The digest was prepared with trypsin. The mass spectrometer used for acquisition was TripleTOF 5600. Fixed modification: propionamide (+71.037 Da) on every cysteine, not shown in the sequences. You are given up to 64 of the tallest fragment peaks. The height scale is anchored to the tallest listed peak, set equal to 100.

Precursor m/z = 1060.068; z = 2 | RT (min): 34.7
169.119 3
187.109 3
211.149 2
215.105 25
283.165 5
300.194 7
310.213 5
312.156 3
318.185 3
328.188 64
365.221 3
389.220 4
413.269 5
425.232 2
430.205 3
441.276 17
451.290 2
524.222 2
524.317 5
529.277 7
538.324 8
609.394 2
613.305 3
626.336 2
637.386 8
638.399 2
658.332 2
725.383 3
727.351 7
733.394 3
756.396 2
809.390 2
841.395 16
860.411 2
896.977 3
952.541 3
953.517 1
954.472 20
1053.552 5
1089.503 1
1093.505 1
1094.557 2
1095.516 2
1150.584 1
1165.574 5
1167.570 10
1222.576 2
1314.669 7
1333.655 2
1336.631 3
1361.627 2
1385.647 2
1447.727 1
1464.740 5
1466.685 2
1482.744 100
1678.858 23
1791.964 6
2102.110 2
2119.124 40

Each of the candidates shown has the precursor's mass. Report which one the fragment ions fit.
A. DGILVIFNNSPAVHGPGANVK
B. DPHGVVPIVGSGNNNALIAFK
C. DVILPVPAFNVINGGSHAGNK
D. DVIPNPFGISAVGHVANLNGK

The answer is C.

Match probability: 0.99
Interpreted peaks:
ion	m/z
a2	187.109
b2	215.105
a3	300.194
int(LPV)	310.213
b3	328.188
int(PVPA)	365.221
y4	389.220
b4	441.276
int(PAFNV)	529.277
b5	538.324
y6	613.305
int(PVPAFN)	626.336
b6	637.386
y8	727.351
y9	841.395
b9	952.541
y10	954.472
y11	1053.552
y12	1167.570
y13	1314.669
y15-H2O	1464.740
y15	1482.744
y17	1678.858
y18	1791.964
p	2119.124